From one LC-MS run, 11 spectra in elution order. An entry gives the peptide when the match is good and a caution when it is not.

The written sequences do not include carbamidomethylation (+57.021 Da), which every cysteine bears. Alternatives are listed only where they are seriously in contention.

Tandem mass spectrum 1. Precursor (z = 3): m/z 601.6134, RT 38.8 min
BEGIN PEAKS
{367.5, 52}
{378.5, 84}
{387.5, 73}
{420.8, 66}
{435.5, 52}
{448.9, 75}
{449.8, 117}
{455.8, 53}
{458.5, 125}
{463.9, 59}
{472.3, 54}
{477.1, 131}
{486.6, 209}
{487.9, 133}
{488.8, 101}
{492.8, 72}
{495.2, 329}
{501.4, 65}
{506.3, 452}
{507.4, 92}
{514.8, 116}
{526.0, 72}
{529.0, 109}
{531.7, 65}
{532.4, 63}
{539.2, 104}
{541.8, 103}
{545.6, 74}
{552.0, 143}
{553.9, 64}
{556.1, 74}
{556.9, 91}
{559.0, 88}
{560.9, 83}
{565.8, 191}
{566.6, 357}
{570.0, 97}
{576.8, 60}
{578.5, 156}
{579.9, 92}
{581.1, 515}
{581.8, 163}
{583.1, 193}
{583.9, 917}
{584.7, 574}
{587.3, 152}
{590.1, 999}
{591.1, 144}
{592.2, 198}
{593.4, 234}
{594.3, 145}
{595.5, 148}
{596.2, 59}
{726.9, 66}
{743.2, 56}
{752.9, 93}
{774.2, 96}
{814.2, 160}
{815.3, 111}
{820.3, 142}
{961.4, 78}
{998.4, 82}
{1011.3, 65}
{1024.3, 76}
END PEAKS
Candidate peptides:
1. SGREDASANTGYVQGYK: strong, 90%
Error: -2.6 ppm
Protein: TPPP family protein (PIBRA_LOCUS7890, A0A9P0XB11)
Precursor neutral mass: 1801.818 Da
Peak labels: 506.3 [y9-H2O²⁺], 495.2 [y4], 814.2 [y7], 477.1 [y4-H2O], 458.5 [y8²⁺], 774.2 [b8]

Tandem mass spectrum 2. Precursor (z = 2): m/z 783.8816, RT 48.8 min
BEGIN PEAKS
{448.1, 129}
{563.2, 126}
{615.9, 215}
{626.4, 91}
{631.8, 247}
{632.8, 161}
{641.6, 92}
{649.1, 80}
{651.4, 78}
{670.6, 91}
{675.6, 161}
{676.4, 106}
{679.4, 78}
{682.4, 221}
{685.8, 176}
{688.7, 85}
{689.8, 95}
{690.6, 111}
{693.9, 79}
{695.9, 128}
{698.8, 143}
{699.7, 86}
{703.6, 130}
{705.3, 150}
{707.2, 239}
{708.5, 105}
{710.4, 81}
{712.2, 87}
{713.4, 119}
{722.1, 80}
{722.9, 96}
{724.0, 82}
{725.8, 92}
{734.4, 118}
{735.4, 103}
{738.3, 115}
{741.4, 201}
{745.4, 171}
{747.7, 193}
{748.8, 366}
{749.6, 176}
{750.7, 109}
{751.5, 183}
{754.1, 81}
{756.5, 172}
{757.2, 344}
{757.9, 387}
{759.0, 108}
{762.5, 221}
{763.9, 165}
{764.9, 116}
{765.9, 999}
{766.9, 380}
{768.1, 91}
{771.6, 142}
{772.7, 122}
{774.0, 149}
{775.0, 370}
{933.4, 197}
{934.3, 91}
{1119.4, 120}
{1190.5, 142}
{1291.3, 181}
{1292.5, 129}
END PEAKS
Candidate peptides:
1. FKTQEEQLDICR: strong, 90%
Error: -1.4 ppm
Precursor neutral mass: 1565.749 Da
Peak labels: 775.0 [prec-H2O²⁺], 933.4 [y7], 745.4 [b6-H2O], 1190.5 [y9], 448.1 [y3], 563.2 [y4], 1119.4 [b9], 934.3 [y7 M+1], 710.4 [y11²⁺]

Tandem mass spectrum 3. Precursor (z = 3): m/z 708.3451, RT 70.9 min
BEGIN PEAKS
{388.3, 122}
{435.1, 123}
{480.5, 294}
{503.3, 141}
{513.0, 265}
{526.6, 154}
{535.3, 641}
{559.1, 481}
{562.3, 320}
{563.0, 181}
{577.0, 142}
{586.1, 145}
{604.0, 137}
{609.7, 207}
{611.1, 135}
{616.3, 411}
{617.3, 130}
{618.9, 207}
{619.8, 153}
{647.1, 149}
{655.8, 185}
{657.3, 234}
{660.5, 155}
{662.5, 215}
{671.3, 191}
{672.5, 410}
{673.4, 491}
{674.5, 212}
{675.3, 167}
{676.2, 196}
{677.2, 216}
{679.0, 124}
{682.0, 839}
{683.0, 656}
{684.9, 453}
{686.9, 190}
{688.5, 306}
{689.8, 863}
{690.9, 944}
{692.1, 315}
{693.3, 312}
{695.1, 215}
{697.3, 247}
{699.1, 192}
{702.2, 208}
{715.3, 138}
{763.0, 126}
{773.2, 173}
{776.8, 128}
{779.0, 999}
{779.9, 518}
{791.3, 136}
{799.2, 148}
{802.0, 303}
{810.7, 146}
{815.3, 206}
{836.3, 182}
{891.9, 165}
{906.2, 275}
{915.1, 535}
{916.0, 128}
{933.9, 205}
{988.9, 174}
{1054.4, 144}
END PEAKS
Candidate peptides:
1. YMSANPDKFPQEVIDNVR: strong, 90%
Error: -0.9 ppm
Precursor neutral mass: 2122.013 Da
Peak labels: 779.0 [y13²⁺], 535.3 [y9²⁺], 915.1 [y16²⁺], 616.3 [y5], 802.0 [b14-H2O²⁺], 836.3 [y14²⁺], 1054.4 [b9], 503.3 [y4], 715.3 [y6], 617.3 [y5 M+1], 435.1 [b4-H2O], 388.3 [y3]

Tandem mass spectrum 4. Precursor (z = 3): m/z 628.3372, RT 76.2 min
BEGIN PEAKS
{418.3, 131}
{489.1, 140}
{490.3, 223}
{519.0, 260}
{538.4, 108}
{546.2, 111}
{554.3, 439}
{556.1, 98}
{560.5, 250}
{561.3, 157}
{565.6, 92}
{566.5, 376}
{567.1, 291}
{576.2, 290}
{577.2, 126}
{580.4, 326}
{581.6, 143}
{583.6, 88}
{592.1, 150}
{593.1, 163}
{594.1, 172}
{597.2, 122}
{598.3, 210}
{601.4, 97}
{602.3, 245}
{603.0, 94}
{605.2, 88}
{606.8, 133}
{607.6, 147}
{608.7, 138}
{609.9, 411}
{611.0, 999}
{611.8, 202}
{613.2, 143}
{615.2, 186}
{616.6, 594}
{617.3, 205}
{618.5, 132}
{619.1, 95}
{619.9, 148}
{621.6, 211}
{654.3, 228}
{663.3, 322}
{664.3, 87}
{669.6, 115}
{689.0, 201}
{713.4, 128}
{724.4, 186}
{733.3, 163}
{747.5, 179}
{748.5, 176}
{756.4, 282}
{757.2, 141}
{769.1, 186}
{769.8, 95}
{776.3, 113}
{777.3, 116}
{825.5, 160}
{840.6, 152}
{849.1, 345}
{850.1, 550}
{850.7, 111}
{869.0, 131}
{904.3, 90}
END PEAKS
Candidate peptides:
1. GGGAGAGGAAPALAGALSSAALSK: strong, 90%
Error: -0.6 ppm
Precursor neutral mass: 1881.990 Da
Peak labels: 611.0 [b17²⁺], 554.3 [b16²⁺], 580.4 [y13²⁺], 663.3 [y7], 576.2 [y6], 654.3 [b18²⁺], 490.3 [b14²⁺], 724.4 [b11 or b20-H2O²⁺], 769.1 [b21²⁺], 733.3 [b20²⁺], 825.5 [b22²⁺], 489.1 [y5], 418.3 [y4], 869.0 [b23²⁺], 577.2 [y6 M+1], 776.3 [y8], 556.1 [b9]

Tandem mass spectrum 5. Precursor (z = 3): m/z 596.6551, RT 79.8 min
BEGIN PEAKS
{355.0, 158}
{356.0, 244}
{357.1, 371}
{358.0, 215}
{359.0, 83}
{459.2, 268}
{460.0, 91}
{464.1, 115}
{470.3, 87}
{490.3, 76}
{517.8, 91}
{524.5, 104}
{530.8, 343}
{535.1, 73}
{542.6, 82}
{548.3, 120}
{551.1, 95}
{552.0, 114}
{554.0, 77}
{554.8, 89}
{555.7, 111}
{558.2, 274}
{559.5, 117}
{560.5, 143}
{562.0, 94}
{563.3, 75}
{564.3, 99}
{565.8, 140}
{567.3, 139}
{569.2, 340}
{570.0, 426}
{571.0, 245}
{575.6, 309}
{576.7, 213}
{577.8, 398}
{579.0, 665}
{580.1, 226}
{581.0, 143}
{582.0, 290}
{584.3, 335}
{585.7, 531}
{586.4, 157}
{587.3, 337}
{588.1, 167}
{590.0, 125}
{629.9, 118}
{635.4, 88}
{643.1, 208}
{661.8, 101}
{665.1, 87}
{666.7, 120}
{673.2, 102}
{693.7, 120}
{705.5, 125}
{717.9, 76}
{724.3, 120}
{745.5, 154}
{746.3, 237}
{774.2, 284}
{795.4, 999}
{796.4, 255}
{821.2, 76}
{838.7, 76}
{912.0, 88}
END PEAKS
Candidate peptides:
1. VVPVDTTGAGDAFVGALAK: weak, 60%
Precursor neutral mass: 1786.943 Da
Peak labels: 795.4 [y17²⁺], 558.2 [y6], 459.2 [y5], 705.5 [y7], 460.0 [y5 M+1]

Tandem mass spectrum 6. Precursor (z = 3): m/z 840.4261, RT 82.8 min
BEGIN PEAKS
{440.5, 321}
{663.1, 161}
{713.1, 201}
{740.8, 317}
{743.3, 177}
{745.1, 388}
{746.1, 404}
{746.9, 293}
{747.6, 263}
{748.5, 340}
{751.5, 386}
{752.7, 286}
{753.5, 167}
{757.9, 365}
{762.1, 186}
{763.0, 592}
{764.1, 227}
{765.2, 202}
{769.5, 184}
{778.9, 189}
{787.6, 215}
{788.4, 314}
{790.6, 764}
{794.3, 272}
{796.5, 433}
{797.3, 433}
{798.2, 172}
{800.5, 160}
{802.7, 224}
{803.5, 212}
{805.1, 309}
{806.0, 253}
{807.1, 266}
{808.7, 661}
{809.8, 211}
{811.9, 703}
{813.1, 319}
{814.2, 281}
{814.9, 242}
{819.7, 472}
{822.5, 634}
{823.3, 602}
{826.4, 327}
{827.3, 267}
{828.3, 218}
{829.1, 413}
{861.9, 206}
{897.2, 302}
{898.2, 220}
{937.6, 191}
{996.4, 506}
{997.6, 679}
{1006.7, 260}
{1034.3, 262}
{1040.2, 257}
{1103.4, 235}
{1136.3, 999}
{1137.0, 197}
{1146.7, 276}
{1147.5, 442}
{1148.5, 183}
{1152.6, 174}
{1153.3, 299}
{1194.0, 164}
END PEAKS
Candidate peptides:
1. LLSLVRDPPFQTGVVDEKFEDD: very strong, 99%
Error: -1.1 ppm
Precursor neutral mass: 2518.256 Da
Peak labels: 1136.3 [b20²⁺], 811.9 [b15²⁺], 997.6 [y17²⁺], 996.4 [y8], 1147.5 [y20²⁺], 757.9 [b20³⁺], 897.2 [y7], 1103.4 [y19²⁺], 898.2 [y7 M+1], 861.9 [y15²⁺], 713.1 [b13²⁺], 769.5 [a7], 1152.6 [y10], 1194.0 [b21²⁺]

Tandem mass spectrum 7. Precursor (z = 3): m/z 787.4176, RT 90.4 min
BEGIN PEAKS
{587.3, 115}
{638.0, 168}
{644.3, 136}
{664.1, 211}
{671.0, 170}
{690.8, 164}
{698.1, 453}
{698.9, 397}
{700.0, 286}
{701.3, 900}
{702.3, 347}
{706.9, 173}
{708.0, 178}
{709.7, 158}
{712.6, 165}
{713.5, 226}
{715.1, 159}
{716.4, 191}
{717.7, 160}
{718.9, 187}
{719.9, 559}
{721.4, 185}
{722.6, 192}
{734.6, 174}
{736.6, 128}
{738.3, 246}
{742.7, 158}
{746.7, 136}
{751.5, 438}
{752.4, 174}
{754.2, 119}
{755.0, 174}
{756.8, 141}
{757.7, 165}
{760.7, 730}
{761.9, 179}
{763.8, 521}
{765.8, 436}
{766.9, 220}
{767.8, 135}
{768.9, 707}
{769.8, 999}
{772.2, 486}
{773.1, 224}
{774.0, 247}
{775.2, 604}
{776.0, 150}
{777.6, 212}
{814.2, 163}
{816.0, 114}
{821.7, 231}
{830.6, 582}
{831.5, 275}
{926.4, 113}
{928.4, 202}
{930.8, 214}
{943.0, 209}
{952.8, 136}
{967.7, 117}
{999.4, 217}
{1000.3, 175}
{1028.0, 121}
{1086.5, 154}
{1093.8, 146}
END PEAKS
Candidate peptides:
1. GHLAADLDPLGITSANLPQLGMR: strong, 90%
Error: -0.4 ppm
Precursor neutral mass: 2359.231 Da
Peak labels: 701.3 [y6], 830.6 [b17²⁺], 702.3 [y6 M+1], 774.0 [b16²⁺], 999.4 [y9 or b20²⁺], 943.0 [b19²⁺], 928.4 [y8], 638.0 [b13²⁺], 1086.5 [y10], 1093.8 [b22²⁺], 1028.0 [b21²⁺], 587.3 [b12²⁺ or y5-NH3]

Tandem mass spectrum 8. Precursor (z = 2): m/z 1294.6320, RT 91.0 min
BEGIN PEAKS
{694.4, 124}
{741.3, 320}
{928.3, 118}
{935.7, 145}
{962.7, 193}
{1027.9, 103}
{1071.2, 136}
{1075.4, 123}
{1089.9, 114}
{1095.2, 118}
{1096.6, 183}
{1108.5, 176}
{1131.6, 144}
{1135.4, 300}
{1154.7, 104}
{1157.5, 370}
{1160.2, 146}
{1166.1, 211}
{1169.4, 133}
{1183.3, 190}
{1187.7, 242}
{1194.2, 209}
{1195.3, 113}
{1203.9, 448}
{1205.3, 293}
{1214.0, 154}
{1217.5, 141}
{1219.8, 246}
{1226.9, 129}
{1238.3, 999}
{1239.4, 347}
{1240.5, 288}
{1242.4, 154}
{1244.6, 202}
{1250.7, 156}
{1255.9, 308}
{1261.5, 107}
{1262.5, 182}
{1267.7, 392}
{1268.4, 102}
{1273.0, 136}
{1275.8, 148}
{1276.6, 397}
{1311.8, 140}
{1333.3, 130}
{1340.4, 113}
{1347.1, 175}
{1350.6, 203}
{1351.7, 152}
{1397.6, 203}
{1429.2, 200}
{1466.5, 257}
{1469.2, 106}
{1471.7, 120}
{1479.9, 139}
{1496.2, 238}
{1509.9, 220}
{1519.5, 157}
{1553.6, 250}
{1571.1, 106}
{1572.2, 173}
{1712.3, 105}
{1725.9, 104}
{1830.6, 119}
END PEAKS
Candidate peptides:
1. SGSCPASTCTLDLPEEAAPLISIAK: weak, 60%
Precursor neutral mass: 2587.249 Da
Peak labels: 1238.3 [y12], 1239.4 [y12 M+1], 741.3 [y7], 1466.5 [y14], 1350.6 [b13]

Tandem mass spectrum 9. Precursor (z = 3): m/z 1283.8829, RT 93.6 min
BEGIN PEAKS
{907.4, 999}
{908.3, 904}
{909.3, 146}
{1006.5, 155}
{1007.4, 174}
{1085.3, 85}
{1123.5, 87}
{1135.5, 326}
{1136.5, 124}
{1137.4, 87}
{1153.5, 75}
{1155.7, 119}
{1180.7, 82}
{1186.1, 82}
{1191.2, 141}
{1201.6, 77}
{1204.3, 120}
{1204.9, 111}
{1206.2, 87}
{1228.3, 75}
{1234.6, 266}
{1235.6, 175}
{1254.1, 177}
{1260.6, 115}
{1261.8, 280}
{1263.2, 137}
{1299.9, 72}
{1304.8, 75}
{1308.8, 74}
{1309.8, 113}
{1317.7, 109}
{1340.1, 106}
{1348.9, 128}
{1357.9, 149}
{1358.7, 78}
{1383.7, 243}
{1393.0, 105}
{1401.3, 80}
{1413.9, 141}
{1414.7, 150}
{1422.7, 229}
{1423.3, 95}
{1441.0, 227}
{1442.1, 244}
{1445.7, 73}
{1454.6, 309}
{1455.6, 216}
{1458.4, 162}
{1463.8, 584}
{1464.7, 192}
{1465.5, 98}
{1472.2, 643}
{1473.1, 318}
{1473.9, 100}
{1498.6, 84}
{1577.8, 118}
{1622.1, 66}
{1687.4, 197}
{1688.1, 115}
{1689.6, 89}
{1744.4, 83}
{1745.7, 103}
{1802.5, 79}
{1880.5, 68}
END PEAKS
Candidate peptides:
1. TFNNGCYLDMINCRGDDDYAGYVEVPLSFCQR: strong, 90%
Error: -1.5 ppm
Protein: Kazal-like domain-containing protein (PIBRA_LOCUS6787, A0A9P0TMR3)
Precursor neutral mass: 3848.627 Da
Peak labels: 907.4 [y7], 1472.2 [b25²⁺], 1135.5 [y9], 1454.6 [y12], 1234.6 [y10], 1422.7 [b24²⁺], 1455.6 [y12 M+1], 1687.4 [y28²⁺], 1235.6 [y10 M+1], 1006.5 [y8], 1357.9 [b23²⁺], 1136.5 [y9 M+1], 1204.3 [y20²⁺], 1317.7 [y22²⁺], 1085.3 [b9], 1744.4 [y29²⁺]

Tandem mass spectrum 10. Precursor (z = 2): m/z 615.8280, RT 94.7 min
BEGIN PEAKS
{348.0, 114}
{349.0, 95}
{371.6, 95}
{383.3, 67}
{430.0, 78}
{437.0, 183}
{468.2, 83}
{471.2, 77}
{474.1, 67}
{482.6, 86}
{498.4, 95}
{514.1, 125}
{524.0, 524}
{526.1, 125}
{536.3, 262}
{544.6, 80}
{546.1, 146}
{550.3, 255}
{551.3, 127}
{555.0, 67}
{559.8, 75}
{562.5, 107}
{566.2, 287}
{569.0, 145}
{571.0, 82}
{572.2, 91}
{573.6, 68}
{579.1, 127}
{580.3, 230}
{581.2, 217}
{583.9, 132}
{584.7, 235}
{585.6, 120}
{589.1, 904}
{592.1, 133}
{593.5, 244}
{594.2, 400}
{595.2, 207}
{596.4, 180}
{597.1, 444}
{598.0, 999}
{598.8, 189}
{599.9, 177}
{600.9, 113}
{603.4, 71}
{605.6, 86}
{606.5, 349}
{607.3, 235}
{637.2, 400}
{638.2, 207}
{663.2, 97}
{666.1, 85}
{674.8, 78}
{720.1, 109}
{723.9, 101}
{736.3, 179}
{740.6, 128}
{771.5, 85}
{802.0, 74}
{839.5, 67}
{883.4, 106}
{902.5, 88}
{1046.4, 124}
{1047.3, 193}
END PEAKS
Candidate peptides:
1. ALYFVSIFDR: very strong, 99%
Error: -2.4 ppm
Protein: Regucalcin (PMACD_LOCUS6914, A0A821S0T9)
Precursor neutral mass: 1229.641 Da
Peak labels: 524.0 [y8²⁺], 594.2 [b5], 637.2 [y5], 606.5 [prec-H2O²⁺], 550.3 [y4], 580.3 [y9²⁺], 595.2 [b5 M+1], 638.2 [y5 M+1], 437.0 [y3], 736.3 [y6], 1046.4 [y8], 348.0 [b3], 883.4 [y7], 663.2 [b6-H2O]

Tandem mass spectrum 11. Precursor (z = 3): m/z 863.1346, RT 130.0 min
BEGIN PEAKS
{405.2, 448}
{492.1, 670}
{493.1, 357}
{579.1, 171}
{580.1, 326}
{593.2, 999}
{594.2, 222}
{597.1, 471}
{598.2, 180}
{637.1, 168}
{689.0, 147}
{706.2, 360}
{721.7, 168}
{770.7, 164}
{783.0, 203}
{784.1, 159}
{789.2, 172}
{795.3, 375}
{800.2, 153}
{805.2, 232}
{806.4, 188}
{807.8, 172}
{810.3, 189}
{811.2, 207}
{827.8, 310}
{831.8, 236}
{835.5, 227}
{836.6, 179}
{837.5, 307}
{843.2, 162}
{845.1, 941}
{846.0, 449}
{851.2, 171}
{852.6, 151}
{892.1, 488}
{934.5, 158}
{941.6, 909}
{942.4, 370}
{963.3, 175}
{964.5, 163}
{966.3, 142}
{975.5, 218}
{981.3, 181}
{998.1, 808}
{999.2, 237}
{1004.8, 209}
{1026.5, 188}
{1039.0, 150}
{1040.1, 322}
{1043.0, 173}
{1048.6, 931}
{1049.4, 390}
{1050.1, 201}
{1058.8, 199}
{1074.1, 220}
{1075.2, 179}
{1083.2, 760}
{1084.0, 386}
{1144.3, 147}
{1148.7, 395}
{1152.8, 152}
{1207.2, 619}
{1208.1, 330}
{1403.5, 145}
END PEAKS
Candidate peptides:
1. AVIGAVQGVSVLTDITEEVLTSMVR: strong, 90%
Error: -4.6 ppm
Protein: Dynein axonemal heavy chain 7 (PMACD_LOCUS2622, A0A821NK85)
Precursor neutral mass: 2586.382 Da
Peak labels: 593.2 [y5], 1048.6 [b21²⁺], 941.6 [b19²⁺], 998.1 [b20²⁺], 1083.2 [b22-H2O²⁺], 492.1 [y4], 1207.2 [b24²⁺], 892.1 [b18²⁺], 405.2 [y3], 1148.7 [b23-H2O²⁺], 795.3 [b9], 706.2 [y6], 827.8 [b17²⁺], 594.2 [y5 M+1], 975.5 [y18²⁺], 934.5 [y8], 1152.8 [y22²⁺], 1039.0 [y19²⁺]

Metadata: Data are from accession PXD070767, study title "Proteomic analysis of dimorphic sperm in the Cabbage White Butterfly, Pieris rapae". The origin of the sample is Pieris rapae rapae. The study characterizes the sperm proteome of the Cabbage White butterfly, comparing fertilizing eupyrene sperm with anucleate apyrene sperm. Sperm morphs were separated by panning from wild-caught adult males, pooled three males per biological replicate (six per morph), and analyzed label-free with technical replicates. Sperm from ejaculatory duct separated by panning in PBS with protease inhibitor, pelleted; tryptic peptides on 50 cm PepMap C18, 240 min gradient, Orbitrap Fusion Lumos DDA positive mode, CID MS2; label-free quantification in Proteome Discoverer 2.4. The sample: health: wild-caught adult male. Peptides were produced with trypsin as the protease. Acquisition details: instrument Orbitrap Fusion Lumos, fragmentation CID. Fragment masses are of low resolution, good to about 0.5 m/z.